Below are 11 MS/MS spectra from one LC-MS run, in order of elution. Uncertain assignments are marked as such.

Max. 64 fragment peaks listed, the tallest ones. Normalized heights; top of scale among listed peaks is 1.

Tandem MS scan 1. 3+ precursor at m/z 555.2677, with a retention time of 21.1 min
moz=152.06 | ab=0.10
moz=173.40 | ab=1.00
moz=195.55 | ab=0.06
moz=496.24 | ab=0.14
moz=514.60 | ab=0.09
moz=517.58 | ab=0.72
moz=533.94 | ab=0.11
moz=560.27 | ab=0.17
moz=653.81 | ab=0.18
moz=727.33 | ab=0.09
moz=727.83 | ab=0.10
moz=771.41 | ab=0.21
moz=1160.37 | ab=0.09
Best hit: IPM[Oxidation]QMASGSEGIDRR
Reliability: 55%
Also possible: none of these 45%
What each peak is:
  517.58 y(14)^3+
  653.81 y(12)^2+
  727.83 y(13)^2+ isotope
  727.33 y(13)^2+

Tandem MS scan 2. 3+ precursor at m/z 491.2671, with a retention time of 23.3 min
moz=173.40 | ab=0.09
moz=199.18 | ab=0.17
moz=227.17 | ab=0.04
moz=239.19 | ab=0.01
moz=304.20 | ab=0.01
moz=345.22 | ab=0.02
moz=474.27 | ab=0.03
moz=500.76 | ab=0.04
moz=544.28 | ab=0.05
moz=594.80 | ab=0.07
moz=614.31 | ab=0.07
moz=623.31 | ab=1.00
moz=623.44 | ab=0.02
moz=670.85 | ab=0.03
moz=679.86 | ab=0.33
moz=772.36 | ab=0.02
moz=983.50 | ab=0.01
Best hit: LLVYPATQAPAGDR
Reliability: 50%
Also possible: none of these 50%
What each peak is:
  623.31 y(12)^2+
  679.86 y(13)^2+
  199.18 a(2)
  614.31 y(12)-18^2+
  227.17 b(2)
  670.85 y(13)-18^2+
  983.50 y(10)

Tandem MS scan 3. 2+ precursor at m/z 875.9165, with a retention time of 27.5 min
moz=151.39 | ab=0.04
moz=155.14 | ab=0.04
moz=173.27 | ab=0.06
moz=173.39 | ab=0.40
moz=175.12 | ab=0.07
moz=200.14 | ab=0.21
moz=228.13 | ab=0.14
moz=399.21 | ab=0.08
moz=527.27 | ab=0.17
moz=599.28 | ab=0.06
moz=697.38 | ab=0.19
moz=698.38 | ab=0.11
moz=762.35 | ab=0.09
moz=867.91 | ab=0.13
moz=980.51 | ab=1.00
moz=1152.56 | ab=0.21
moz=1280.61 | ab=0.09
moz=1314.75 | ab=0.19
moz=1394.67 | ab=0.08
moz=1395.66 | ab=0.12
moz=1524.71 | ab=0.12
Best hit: NIENQGDPWGLGASHR
Reliability: 99%
Also possible: none in contention
Chemical formula: C74H111N25O25; Precursor error: +0.1 ppm
What each peak is:
  980.51 y(9)
  1152.56 y(11)
  200.14 a(2)
  697.38 y(7)
  527.27 y(5)
  228.13 b(2)
  1280.61 y(12)
  762.35 y(14)^2+
  399.21 y(3)
  1394.67 y(13)
  175.12 y(1)
  599.28 b(5)

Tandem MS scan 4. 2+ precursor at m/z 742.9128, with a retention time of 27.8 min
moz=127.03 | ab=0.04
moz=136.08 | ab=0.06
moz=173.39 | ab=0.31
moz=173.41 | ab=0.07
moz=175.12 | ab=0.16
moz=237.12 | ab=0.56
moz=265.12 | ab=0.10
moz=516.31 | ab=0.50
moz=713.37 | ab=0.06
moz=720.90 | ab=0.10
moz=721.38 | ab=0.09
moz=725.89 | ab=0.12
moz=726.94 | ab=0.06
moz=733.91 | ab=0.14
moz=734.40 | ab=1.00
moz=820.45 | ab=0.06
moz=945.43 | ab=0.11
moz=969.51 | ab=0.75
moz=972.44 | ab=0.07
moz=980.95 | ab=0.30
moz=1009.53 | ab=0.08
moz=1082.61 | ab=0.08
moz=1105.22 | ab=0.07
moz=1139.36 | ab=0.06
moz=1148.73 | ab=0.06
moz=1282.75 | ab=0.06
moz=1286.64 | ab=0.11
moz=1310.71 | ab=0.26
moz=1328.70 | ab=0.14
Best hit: RAQINTIGDLVER
Reliability: 90%
Also possible: none in contention
Chemical formula: C62H109N21O21; Precursor error: +0.2 ppm
What each peak is:
  734.40 p-17^2+
  969.51 b(9)
  516.31 y(4)
  1310.71 b(12)
  175.12 y(1)
  733.91 p-18^2+

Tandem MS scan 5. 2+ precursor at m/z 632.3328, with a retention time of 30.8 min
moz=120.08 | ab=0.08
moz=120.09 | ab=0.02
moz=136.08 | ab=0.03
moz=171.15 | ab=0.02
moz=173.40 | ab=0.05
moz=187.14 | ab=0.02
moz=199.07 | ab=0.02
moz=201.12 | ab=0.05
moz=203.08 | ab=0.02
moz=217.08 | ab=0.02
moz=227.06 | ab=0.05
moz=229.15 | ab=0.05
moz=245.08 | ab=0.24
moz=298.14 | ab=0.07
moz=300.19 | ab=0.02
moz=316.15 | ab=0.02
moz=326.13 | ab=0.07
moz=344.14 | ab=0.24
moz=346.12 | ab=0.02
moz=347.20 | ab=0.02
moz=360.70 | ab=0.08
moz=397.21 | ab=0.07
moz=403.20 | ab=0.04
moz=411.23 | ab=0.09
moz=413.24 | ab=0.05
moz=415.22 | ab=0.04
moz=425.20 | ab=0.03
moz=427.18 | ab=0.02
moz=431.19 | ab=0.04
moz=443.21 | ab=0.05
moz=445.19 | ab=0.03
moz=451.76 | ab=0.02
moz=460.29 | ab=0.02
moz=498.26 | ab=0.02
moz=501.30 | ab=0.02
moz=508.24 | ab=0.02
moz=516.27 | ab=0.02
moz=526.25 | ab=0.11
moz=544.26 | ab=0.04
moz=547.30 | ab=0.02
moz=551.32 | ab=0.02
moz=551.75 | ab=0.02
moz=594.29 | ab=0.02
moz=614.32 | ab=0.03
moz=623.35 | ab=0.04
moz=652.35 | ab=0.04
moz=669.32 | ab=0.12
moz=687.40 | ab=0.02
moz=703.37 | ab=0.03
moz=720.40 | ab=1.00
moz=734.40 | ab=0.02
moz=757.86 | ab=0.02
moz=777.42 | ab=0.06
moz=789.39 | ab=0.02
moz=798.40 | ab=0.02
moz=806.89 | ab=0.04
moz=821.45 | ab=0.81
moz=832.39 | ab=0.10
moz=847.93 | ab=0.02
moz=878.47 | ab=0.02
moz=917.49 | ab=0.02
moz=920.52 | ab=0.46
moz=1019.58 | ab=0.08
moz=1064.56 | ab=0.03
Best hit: EDVVTPYLTAR
Reliability: 99%
Also possible: none in contention
Chemical formula: C56H90N14O19; Precursor error: +0.3 ppm
What each peak is:
  720.40 y(6)
  821.45 y(7)
  920.52 y(8)
  245.08 b(2)
  344.14 b(3)
  526.25 b(5)-18
  411.23 y(7)^2+
  1019.58 y(9)
  360.70 y(6)^2+
  326.13 b(3)-18
  227.06 b(2)-18
  201.12 internal VT
  443.21 b(4)
  623.35 y(5)
  415.22 a(4)
  544.26 b(5)
  425.20 b(4)-18
  703.37 y(6)-17
  136.08 imm(Y)
  347.20 y(3)
  451.76 y(8)-18^2+
  217.08 a(2)
  501.30 y(9)-18^2+
  316.15 a(3)
  300.19 internal VVT
  460.29 y(4)
  516.27 a(5)

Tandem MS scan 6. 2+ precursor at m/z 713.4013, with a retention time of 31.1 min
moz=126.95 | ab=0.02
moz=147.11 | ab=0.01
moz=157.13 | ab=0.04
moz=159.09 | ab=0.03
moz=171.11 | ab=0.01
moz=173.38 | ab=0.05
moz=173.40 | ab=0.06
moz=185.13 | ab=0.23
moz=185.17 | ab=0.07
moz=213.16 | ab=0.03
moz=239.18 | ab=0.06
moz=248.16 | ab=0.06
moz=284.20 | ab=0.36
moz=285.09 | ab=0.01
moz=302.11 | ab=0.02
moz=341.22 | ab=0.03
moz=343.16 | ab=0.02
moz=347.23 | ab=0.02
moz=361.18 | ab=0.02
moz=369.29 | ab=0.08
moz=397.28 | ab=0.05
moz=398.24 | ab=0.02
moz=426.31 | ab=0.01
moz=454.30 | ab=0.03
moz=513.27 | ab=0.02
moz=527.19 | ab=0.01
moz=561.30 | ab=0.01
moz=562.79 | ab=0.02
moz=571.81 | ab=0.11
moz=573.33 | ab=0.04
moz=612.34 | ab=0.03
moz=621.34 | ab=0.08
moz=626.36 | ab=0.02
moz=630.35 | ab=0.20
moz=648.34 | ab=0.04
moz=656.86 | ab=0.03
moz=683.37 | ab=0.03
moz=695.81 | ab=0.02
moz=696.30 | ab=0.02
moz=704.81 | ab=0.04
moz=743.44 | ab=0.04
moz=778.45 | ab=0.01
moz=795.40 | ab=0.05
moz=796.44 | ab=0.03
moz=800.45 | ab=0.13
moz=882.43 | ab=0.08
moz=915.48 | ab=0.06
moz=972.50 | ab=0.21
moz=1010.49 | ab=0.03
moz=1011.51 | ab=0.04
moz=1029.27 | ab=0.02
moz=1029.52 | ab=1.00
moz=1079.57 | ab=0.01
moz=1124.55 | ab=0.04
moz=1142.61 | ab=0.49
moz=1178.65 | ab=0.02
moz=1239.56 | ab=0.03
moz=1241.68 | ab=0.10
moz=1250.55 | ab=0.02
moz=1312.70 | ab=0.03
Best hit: IAVIGGDGIGPEVTK
Reliability: 99%
Also possible: none in contention
Chemical formula: C63H108N16O21; Precursor error: +0.4 ppm
What each peak is:
  1029.52 y(11)
  1142.61 y(12)
  284.20 b(3)
  185.13 b(2)
  972.50 y(10)
  630.35 y(6)
  800.45 y(8)
  571.81 y(12)^2+
  1241.68 y(13)
  369.29 a(4)
  621.34 y(13)^2+
  185.17 internal VI-28
  915.48 y(9)
  248.16 y(2)
  397.28 b(4)
  743.44 y(7)
  573.33 y(5)
  1011.51 y(11)-18
  157.13 a(2)
  341.22 internal AVIG
  213.16 internal VI
  612.34 y(6)-18
  1312.70 y(14)
  683.37 b(8)
  656.86 y(14)^2+
  454.30 b(5)
  626.36 b(7)
  1178.65 b(13)
  343.16 internal IGGD
  347.23 y(3)
  147.11 y(1)
  171.11 internal AV
  778.45 b(9)-18
  426.31 a(5)
  1079.57 b(12)
Likely interfering peptide: WDNQSFSSLADR, charge 2, m/z 713.32; its peaks: b(2) 302.11, y(3) 361.18, y(5) 561.30, y(6) 648.34, y(7) 795.40, y(8) 882.43, y(9) 1010.49, y(11) 1239.56

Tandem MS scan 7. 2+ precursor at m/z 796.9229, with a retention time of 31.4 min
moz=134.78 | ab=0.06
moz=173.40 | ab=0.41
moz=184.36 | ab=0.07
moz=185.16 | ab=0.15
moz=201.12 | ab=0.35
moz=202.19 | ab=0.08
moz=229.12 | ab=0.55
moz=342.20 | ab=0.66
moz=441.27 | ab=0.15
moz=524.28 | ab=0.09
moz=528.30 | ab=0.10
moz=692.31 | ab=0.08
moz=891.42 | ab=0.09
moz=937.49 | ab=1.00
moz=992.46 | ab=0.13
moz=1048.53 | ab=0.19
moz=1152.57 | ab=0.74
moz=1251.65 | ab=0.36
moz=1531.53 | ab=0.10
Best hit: DIIVSQPTC[Carbamidomethyl]AYVVK
Reliability: 90%
Also possible: none in contention
Chemical formula: C71H117N17O22S; Precursor error: +2.0 ppm
What each peak is:
  937.49 y(8)
  1152.57 y(10)
  342.20 b(3)
  229.12 b(2)
  1251.65 y(11)
  201.12 a(2)
  441.27 b(4)
  528.30 b(5)
  692.31 internal PTC[Carbamidomethyl]AYV

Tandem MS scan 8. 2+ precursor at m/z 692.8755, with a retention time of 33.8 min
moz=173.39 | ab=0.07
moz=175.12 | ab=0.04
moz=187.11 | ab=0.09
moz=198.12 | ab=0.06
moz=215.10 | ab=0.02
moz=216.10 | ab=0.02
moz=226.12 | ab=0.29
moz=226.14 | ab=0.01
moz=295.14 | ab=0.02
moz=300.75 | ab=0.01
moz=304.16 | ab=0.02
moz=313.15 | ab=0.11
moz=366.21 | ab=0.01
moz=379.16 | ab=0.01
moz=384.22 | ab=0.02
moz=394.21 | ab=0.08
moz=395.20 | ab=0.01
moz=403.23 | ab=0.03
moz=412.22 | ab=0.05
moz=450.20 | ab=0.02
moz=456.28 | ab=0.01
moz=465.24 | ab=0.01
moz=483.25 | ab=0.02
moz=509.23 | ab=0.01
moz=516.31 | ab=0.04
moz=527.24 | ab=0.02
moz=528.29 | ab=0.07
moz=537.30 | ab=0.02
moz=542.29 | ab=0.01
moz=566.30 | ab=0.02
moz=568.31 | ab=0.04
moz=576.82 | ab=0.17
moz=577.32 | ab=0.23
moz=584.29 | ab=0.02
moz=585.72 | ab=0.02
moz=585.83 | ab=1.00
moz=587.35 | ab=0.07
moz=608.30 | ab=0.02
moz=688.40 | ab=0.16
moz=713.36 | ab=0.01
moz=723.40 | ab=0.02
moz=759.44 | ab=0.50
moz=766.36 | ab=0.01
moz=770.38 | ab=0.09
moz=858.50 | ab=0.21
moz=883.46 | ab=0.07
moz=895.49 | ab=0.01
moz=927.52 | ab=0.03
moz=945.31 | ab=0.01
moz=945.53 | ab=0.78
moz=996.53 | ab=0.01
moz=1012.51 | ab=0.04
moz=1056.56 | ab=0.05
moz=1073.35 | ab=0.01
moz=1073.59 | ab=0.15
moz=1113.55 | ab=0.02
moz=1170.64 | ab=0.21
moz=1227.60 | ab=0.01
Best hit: EASPAKEVIVEGR
Reliability: 90%
Also possible: none in contention
Chemical formula: C59H101N17O21; Precursor error: +0.5 ppm
What each peak is:
  577.32 b(11)^2+
  568.31 b(11)-18^2+
  175.12 y(1)
  566.30 b(6)-18
  584.29 b(6)
  713.36 b(7)

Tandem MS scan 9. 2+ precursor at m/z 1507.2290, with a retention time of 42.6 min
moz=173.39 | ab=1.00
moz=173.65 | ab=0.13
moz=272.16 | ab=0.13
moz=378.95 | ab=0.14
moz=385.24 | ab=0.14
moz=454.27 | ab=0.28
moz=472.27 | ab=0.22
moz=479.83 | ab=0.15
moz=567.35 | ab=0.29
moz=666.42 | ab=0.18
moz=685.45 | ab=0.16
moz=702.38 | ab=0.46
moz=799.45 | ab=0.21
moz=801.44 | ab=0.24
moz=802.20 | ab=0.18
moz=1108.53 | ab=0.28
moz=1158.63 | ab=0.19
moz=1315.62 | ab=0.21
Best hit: TVALSIVDPSSYSDYAADDEIVAQDLQK
Reliability: 60%
Also possible: none of these 40%
What each peak is:
  702.38 y(6)
  567.35 b(6)-18
  454.27 b(5)-18
  801.44 y(7)
  472.27 b(5)
  799.45 b(8)
  666.42 b(7)-18
  385.24 b(4)
  272.16 b(3)

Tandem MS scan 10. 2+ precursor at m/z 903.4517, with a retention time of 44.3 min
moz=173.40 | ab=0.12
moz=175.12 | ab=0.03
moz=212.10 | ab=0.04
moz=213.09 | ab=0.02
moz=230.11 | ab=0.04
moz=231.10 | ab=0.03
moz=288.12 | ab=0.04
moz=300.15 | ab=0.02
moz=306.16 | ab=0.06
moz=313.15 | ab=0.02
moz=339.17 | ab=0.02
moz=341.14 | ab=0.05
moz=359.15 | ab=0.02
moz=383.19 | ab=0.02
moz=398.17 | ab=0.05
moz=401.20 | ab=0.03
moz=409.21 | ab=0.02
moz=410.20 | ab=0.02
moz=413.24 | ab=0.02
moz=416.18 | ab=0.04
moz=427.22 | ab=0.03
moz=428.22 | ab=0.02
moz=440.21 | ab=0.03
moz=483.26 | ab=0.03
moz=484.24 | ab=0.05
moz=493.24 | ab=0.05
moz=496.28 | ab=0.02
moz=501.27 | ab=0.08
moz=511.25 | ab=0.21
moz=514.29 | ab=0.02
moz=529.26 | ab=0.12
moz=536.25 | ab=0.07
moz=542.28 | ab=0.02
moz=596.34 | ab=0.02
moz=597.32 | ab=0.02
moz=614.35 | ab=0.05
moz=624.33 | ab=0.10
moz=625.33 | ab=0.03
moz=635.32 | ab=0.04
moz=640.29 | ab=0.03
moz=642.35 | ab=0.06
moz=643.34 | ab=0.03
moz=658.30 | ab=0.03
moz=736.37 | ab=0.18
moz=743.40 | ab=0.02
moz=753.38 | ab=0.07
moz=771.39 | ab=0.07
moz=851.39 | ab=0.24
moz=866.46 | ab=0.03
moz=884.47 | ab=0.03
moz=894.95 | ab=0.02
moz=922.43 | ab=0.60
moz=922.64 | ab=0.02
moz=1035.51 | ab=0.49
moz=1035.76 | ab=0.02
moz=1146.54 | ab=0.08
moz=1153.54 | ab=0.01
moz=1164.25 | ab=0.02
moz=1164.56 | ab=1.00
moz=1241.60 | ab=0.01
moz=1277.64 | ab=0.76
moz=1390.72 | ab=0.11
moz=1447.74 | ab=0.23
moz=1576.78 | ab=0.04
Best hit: GATEGLIEIADTVTEMR
Reliability: 99%
Also possible: none in contention
Chemical formula: C75H128N20O29S; Precursor error: +0.6 ppm
What each peak is:
  1164.56 y(10)
  1277.64 y(11)
  922.43 y(8)
  1035.51 y(9)
  851.39 y(7)
  1447.74 y(13)
  511.25 b(6)-18
  736.37 y(6)
  529.26 b(6)
  1390.72 y(12)
  624.33 b(7)-18
  1146.54 y(10)-18
  501.27 a(6)
  536.25 y(4)
  771.39 b(8)
  753.38 b(8)-18
  306.16 y(2)
  642.35 b(7)
  398.17 b(5)-18
  341.14 b(4)-18
  614.35 a(7)
  212.10 b(3)-18
  635.32 y(5)
  288.12 internal TEG
  416.18 b(5)
  230.11 b(3)
  1576.78 y(14)
  866.46 b(9)-18
  231.10 internal TE
  401.20 internal TEGL
  884.47 b(9)
  175.12 y(1)
  213.09 internal TE-18
  359.15 b(4)
  743.40 a(8)
  300.15 internal EGL
  413.24 internal EGLI

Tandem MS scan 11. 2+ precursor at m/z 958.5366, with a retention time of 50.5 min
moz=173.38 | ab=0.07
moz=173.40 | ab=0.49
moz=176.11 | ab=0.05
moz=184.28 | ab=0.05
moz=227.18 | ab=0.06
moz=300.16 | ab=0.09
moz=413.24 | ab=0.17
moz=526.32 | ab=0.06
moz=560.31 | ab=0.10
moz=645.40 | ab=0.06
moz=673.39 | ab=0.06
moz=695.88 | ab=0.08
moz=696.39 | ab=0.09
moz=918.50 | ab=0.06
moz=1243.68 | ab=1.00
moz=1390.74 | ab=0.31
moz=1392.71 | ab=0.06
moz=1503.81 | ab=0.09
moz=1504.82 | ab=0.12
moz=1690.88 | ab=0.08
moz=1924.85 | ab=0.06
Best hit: LIGEIFPAGVFNVVLGDR
Reliability: 60%
Also possible: none of these 40%
What each peak is:
  1243.68 y(12)
  1390.74 y(13)
  413.24 b(4)
  300.16 internal IGE
  695.88 y(13)^2+
  673.39 b(6)
  227.18 b(2)
  526.32 b(5)

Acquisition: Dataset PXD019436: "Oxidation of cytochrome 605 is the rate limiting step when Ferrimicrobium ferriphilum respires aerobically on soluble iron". The biological material was derived from Ferrimicrobium acidiphilum DSM 19497. Experimental condition: run type: fraction series; strain: DSM 19497; material: cells; fraction: basic reverse phase fraction 08. Proteins were proteolysed with trypsin. The spectra come from Orbitrap Fusion, and fragmentation was by HCD.